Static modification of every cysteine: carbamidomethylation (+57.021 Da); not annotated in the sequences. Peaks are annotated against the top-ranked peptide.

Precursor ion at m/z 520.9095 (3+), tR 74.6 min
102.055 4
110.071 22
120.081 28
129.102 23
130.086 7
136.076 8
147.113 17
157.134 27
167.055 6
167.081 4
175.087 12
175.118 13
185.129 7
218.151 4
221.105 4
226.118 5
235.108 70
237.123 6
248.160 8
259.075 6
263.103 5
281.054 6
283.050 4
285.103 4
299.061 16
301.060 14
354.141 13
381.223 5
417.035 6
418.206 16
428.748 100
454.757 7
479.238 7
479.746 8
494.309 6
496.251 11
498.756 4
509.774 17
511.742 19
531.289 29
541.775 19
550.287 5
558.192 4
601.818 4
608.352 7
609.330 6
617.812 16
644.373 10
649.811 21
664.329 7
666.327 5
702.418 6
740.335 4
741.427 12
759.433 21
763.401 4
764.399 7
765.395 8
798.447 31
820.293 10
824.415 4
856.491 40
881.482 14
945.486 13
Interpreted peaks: 175.12: y1 +R | 418.21: y3 +QD | 531.29: y4 +L | 644.37: y5 +I | 741.43: y6 +P | 798.45: y7 +G | 945.49: y8 +M[Oxidation] | 541.78: y9(2+) +H | 649.81: y11(2+) +SE | 263.10: b2 +DF | 820.29: b7 | 881.48: y8-CH4SO | 509.77: y9-CH4SO(2+) | 617.81: y11-CH4SO(2+) | 235.11: a2 | 354.14: int SEH | 102.06: imm. E | 110.07: imm. H | 120.08: imm. F
Sequence: DFSEHM[Oxidation]GPILQDR
ID confidence: very high, 99%
Runners-up: -
Mods: oxidation on M6; Formula: C66H101N19O23S; Intensity explained: 43%; Protein's organism: Saccharomyces cerevisiae; Neutral mass: 1559.707 Da; Residues whose order the peaks leave open: D1-F2, S3-E4, Q11-D12

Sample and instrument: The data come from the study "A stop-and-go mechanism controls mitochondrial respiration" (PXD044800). Organism: Saccharomyces cerevisiae. Recorded for this sample: material: mitochondria. Digestion of the proteins employed trypsin. The peptides were measured on Orbitrap Exploris 480.